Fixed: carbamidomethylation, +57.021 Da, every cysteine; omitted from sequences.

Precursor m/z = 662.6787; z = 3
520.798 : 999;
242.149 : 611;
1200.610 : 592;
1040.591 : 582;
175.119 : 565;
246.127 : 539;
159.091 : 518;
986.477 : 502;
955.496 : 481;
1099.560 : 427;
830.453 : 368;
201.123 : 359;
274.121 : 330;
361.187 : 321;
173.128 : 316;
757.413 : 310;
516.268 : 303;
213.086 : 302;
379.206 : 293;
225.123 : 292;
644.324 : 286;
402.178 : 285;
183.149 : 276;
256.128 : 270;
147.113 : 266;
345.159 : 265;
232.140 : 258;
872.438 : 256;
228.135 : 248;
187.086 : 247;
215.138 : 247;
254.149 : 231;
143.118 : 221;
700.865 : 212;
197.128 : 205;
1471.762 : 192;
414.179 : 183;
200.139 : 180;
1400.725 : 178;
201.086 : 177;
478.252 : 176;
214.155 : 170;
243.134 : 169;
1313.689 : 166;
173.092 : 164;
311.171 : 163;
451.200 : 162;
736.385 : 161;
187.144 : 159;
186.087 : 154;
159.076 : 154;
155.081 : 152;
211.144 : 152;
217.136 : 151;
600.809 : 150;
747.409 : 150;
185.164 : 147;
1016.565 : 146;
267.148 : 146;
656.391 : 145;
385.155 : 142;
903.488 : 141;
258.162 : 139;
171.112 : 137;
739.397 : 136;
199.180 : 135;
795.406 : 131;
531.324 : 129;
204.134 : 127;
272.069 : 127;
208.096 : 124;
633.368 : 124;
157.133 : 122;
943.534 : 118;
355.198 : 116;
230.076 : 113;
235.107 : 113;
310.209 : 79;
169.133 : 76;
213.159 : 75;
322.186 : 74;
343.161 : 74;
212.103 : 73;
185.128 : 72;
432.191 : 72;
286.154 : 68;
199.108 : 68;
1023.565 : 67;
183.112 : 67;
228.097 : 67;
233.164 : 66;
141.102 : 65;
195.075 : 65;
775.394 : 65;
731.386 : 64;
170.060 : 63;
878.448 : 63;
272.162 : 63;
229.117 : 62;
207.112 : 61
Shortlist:
1. LQCLASLTLNDLQHFGR: 99%
Elemental formula: C86H140N26O26S; Theoretical neutral mass: 1985.0153 Da; Mass error: -0.5 ppm; From protein: Uncharacterized protein (PHATRDRAFT_50598, B7GEM5); Protein positions: 695-711; Species: Phaeodactylum tricornutum; Precursor neutral mass: 1985.014 Da
Ion assignments: 175.119 (y1); 214.155 (a2); 225.123 (b2-NH3); 232.140 (y2); 242.149 (b2); 254.149 (LAS-H2O internal); 272.162 (LAS internal); 343.161 (LND internal); 345.159 (CLA internal); 379.206 (y3); 385.155 (b3-NH3); 402.178 (b3); 432.191 (CLAS internal); 516.268 (y4); 600.809 (y10^2); 644.324 (y5); 700.865 (y12^2); 736.385 (y13^2); 757.413 (y6); 795.406 (b14-H2O^2); 872.438 (y7); 986.477 (y8); 1099.560 (y9); 1200.610 (y10); 1313.689 (y11); 1400.725 (y12); 1471.762 (y13)

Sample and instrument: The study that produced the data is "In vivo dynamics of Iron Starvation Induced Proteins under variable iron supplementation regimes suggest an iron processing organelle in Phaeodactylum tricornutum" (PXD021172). The biological source of the sample is Phaeodactylum tricornutum. Conditions of this sample: material: cells. The protein sample was treated with trypsin for digestion. The instrument in this experiment was Q Exactive Plus.